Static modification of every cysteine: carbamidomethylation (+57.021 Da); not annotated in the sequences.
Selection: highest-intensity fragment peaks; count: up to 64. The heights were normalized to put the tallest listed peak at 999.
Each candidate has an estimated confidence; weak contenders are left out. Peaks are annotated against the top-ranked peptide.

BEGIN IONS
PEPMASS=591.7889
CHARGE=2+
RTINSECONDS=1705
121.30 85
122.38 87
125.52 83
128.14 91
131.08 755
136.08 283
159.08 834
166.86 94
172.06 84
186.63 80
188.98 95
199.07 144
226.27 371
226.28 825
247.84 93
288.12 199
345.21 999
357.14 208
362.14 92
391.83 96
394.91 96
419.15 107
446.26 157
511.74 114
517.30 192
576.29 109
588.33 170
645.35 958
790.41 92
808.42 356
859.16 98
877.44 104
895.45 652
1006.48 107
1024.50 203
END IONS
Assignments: 345.21 -> y3 | 446.26 -> y4 | 517.30 -> y5 | 588.33 -> y6 | 645.35 -> y7 | 808.42 -> y8 | 895.45 -> y9 | 1024.50 -> y10 | 159.08 -> b2 | 288.12 -> b3 | 790.41 -> y8-H2O | 877.44 -> y9-H2O | 1006.48 -> y10-H2O | 357.14 -> b4-H2O | 131.08 -> a2 | 136.08 -> immonium Y
Suggested sequence: SAESYGAATPTK [90%]
Mods: none | Matched intensity: 69% | Bonds covered: 8 of 11 | Neutral mass: 1181.563 Da | Order not fixed by the main ion series: S1-A2, P10-K12

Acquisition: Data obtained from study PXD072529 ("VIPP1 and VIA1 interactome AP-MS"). Species listed for the study: Synechocystis sp. PCC 6803 and Chlamydomonas reinhardtii. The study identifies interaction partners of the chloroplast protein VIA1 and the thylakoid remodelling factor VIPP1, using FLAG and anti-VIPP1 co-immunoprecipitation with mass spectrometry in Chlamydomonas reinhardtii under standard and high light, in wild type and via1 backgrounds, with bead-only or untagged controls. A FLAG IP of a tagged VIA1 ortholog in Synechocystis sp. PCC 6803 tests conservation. Experimental condition: extract: co-immunoprecipitation eluate, in-gel trypsin digest. Proteins were proteolysed with trypsin. Fragmentation method: HCD.